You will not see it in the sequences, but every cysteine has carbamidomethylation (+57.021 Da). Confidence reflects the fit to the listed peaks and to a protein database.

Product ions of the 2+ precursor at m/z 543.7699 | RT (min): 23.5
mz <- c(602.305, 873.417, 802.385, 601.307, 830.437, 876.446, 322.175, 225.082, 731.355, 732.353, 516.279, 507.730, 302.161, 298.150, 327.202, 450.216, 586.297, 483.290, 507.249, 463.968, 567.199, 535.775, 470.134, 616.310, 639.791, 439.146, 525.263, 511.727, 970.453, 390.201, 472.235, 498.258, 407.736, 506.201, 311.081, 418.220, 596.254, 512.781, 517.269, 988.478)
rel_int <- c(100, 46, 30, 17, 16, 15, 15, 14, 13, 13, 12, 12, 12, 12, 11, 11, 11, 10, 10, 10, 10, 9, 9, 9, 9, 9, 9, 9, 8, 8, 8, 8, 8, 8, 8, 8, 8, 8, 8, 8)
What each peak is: 418.220 y3 | 616.310 y5 | 731.355 y6 | 802.385 y7 | 873.417 y8 | 970.453 y9-NH3
What it could be:
1. VNAADTPWGR (confidence 0.99)
Mods: none
Molecular formula: C47H71N15O15
Calculated monoisotopic mass: 1085.5254 Da
Precursor mass error: -0.1 ppm
Share of listed intensity explained: 20%
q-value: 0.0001
Order not fixed by the main ion series: V1-N2, T6-P7, W8-R10

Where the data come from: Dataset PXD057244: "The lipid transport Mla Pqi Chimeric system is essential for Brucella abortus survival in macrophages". The sample was prepared from Brucella abortus. Experimental condition: material: cell lysate; extract: Strep-tag affinity pull-down of MpcA (MagStrep XT beads). Proteins were proteolysed with trypsin. What were the spectra measured on? timsTOF Pro.